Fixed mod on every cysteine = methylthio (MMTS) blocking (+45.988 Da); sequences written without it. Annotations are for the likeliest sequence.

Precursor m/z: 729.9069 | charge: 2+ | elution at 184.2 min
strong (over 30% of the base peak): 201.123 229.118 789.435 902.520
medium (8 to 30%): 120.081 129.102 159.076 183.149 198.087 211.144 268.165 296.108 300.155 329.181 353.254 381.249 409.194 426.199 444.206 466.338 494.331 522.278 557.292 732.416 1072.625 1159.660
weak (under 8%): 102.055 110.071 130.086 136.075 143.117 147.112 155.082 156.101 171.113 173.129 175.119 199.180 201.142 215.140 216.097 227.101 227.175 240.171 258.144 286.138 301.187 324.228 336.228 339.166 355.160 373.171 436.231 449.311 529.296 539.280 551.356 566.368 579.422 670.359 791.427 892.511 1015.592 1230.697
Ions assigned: 147.112 [y1]; 296.108 [y2]; 409.194 [y3]; 522.278 [y4]; 732.416 [y6]; 789.435 [y7]; 902.520 [y8]; 1015.592 [y9]; 1072.625 [y10]; 1159.660 [y11]; 1230.697 [y12]; 229.118 [b2]; 300.155 [b3]; 444.206 [b5]; 557.292 [b6]; 129.102 [y1-H2O]; 130.086 [y1-NH3]; 426.199 [b5-H2O]; 539.280 [b6-H2O]; 201.123 [a2]; 529.296 [a6]; 143.117 [internal GL-CO]; 155.082 [internal GP]; 159.076 [internal AS]; 171.113 [internal GL]; 183.149 [internal PL-CO]; 198.087 [internal ASG-H2O]; 199.180 [internal LI-CO]; 211.144 [internal PL]; 216.097 [internal ASG]; 227.175 [internal LI]; 258.144 [internal SGL]; 268.165 [internal IGP]; 324.228 [internal PLI]; 329.181 [internal IASG]; 381.249 [internal LIGP]
Sequences that fit:
- DIASGLIGPLIICK (99%)
Modifications: only the fixed ones | Molecular formula: C65H115N15O18S2 | Monoisotopic mass: 1457.7986 Da | Error: +0.4 ppm | Matched intensity: 79% | Taxon: Homo sapiens

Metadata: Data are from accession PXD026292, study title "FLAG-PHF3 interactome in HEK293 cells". The sample derives from Homo sapiens. Recorded for this sample: strain: HEK293T; material: cells (anti-FLAG immunoprecipitate); treatment: empty vector control; time: 48 h after transfection; extract: glycine eluate, trypsin digest. Digest: trypsin. Instrument and fragmentation method: Q Exactive, HCD.